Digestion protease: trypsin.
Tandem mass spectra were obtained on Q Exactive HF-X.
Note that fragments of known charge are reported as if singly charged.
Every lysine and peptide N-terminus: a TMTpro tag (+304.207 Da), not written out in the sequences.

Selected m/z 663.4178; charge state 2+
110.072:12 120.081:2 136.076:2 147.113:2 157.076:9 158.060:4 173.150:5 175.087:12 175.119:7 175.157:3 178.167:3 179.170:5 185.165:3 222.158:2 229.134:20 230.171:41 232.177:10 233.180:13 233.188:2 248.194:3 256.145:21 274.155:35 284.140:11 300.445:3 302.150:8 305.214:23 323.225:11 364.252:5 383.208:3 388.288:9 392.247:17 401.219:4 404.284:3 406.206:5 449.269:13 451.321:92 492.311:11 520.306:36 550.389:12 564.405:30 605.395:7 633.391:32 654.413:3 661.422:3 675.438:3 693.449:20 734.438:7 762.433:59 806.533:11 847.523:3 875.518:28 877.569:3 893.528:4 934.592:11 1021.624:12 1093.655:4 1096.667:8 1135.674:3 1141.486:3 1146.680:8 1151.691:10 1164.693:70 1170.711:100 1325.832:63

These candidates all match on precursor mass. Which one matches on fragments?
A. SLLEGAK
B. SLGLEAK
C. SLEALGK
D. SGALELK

D

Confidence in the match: 0.99
Annotated peaks:
305.214: cleaved tag
364.252: a1
392.247: b1
449.269: b2
451.321: y1
492.311: a3
520.306: b3
564.405: y2
605.395: a4
633.391: b4
654.413: precursor-H2O(2+)
675.438: y3-H2O
693.449: y3
734.438: a5
762.433: b5
806.533: y4
847.523: a6
875.518: b6
877.569: y5
934.592: y6
1325.832: precursor